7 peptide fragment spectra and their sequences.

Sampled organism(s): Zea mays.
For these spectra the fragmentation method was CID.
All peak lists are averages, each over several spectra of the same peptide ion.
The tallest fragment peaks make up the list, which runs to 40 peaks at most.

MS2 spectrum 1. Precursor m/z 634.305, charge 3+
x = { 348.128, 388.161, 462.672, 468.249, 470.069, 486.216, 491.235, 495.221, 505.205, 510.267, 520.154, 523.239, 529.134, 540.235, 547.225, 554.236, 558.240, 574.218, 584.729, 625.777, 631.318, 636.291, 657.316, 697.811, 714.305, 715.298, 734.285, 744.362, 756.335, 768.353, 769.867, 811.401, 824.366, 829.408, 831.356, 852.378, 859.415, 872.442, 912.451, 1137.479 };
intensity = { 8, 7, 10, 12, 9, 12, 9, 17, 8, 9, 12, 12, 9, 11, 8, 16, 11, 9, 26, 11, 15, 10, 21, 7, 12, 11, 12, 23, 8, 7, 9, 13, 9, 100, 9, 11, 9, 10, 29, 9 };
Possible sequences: {"VVSSHFSPAC[+57.0215]PTYSPHK": 0.90}
Matched intensity: 46%
Bonds covered: 7 of 16
Peaks accounted for: y(4) at 468.249; y(8)-H2O++ at 486.216; y(8)++ at 495.221; b(5) at 510.267; y(5) at 631.318; b(6) at 657.316; b(7) at 744.362; y(13)-NH3++ at 756.335; y(7)-H2O at 811.401; y(7) at 829.408; b(9) at 912.451

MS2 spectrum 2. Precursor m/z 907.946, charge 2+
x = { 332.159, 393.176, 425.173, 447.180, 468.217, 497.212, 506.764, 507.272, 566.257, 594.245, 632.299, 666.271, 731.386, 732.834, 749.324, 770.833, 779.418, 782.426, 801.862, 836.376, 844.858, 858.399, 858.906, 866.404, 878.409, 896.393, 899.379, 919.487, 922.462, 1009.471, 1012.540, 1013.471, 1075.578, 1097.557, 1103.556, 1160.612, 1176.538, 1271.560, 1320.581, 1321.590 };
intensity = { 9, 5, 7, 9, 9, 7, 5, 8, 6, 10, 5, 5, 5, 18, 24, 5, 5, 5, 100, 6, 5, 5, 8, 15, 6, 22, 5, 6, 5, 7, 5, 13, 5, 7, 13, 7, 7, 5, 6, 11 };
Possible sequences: {"VLPYADFIFGN[+0.9840]ETEAK": 0.90}
Matched intensity: 49%
Bonds covered: 6 of 15
Peaks accounted for: int(PYA) at 332.159; int(PYAD) at 447.180; int(PYADF) at 594.245; y(7) at 749.324; y(14)++ at 801.862; y(15)++ at 858.399; y(15)++ M+1 at 858.906; y(8) at 896.393; b(8) at 919.487; y(9) at 1009.471; y(11) at 1271.560

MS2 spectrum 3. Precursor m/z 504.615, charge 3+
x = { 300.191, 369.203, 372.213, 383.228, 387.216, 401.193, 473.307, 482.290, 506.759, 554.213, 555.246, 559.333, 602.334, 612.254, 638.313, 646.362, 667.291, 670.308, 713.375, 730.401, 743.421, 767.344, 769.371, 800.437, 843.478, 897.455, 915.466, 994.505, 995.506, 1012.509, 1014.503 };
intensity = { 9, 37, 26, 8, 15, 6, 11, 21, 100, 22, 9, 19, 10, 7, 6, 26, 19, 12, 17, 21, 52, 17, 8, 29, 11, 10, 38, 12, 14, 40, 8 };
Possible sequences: {"TVVSIPN[+0.9840]GPSELAVK": 0.99}
Matched intensity: 71%
Bonds covered: 8 of 14
Peaks accounted for: b(3) at 300.191; b(4)-H2O at 369.203; y(7)++ at 372.213; b(4) at 387.216; int(SELA) at 401.193; b(5)-H2O at 482.290; y(10)++ at 506.759; y(5) at 559.333; y(6) at 646.362; y(7) at 743.421; y(8) at 800.437; y(9)-H2O at 897.455; y(9) at 915.466; y(10)-H2O at 994.505; y(10)-H2O M+1 at 995.506; y(10) at 1012.509

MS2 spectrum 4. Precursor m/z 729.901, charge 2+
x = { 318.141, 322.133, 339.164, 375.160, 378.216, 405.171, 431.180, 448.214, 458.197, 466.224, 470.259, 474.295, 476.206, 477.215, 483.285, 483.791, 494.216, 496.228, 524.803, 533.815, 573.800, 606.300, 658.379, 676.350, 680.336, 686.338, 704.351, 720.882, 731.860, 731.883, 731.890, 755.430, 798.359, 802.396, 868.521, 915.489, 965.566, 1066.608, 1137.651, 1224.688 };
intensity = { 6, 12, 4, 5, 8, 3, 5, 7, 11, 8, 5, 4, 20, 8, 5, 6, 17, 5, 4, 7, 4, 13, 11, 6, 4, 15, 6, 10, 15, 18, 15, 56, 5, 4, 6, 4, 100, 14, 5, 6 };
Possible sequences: {"YASATPIPPSVLSR": 0.99}
Matched intensity: 72%
Bonds covered: 8 of 13
Peaks accounted for: b(3) at 322.133; b(4)-H2O at 375.160; y(7)++ at 378.216; a(5) at 466.224; y(4) at 474.295; b(5)-H2O at 476.206; b(5)-H2O M+1 at 477.215; y(9)++ at 483.285; y(9)++ M+1 at 483.791; b(5) at 494.216; y(10)-H2O++ at 524.803; y(10)++ at 533.815; y(6) at 658.379; a(7) at 676.350; b(7)-H2O at 686.338; b(7) at 704.351; precursor-H2O++ at 720.882; y(7) at 755.430; y(8) at 868.521; y(9) at 965.566; y(10) at 1066.608; y(11) at 1137.651; y(12) at 1224.688

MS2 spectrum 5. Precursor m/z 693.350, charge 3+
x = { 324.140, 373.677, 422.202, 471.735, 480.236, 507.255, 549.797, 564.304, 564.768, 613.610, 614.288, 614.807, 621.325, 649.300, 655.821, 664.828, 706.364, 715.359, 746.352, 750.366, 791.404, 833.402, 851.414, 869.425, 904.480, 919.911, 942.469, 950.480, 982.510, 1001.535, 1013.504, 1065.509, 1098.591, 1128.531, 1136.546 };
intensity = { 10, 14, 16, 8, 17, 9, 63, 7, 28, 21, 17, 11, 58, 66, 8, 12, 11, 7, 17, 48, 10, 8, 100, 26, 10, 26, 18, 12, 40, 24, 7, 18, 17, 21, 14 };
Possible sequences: {"WHPDIPPVADVTEGELFR": 0.99}
Matched intensity: 69%
Bonds covered: 11 of 17
Peaks accounted for: b(2) at 324.140; b(6)++ at 373.677; b(7)++ at 422.202; b(8)++ at 471.735; int(PPVAD) at 480.236; b(9)++ at 507.255; y(4) at 564.304; b(10)++ at 564.768; y(5) at 621.325; b(5) at 649.300; b(12)-H2O++ at 655.821; b(12)++ at 664.828; y(13)++ at 715.359; b(6) at 746.352; y(6) at 750.366; y(7)-H2O at 833.402; y(7) at 851.414; y(16)-NH3++ at 869.425; b(8) at 942.469; y(8) at 950.480; b(9) at 1013.504; y(9) at 1065.509; b(10) at 1128.531; y(10) at 1136.546

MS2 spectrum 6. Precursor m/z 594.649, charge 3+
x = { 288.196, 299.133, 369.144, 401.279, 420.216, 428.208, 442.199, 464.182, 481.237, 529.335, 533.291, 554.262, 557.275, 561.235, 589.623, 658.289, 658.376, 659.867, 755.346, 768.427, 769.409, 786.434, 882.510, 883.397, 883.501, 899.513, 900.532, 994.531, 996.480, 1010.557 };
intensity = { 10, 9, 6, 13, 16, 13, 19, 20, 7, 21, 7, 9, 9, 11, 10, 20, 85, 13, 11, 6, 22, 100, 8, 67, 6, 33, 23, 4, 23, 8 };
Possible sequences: {"YYHPPPQIQEQLLR": 0.99}
Matched intensity: 90%
Bonds covered: 10 of 13
Peaks accounted for: y(2) at 288.196; a(2) at 299.133; y(3) at 401.279; int(PPPQ) at 420.216; b(7)++ at 442.199; b(3) at 464.182; y(4) at 529.335; int(PPPQI) at 533.291; b(9)-NH3++ at 554.262; b(4) at 561.235; b(5) at 658.289; y(5) at 658.376; y(11)++ at 659.867; b(6) at 755.346; y(6)-H2O at 768.427; y(6)-NH3 at 769.409; y(6) at 786.434; b(7) at 883.397; y(7) at 899.513; y(7) M+1 at 900.532; b(8) at 996.480; y(8)-NH3 at 1010.557

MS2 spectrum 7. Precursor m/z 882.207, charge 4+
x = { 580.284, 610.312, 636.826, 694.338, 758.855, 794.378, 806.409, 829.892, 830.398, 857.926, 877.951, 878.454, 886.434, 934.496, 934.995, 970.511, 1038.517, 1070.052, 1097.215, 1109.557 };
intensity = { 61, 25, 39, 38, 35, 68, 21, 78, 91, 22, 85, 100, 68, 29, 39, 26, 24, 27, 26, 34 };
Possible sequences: {"VHHVHSPHLDIDEAALPVGAALHAAVAMEYLNK": 0.90}
Matched intensity: 88%
Bonds covered: 10 of 32
Peaks accounted for: b(10)++ at 580.284; b(5) at 610.312; b(11)++ at 636.826; b(12)++ at 694.338; b(13)++ at 758.855; b(23)+++ at 806.409; b(15)++ at 829.892; b(15)++ M+1 at 830.398; y(17)++ at 877.951; y(17)++ M+1 at 878.454; b(16)++ at 886.434; y(18)++ at 934.496; y(18)++ M+1 at 934.995; y(9) at 1038.517; y(21)++ at 1070.052; y(31)+++ at 1097.215; y(10) at 1109.557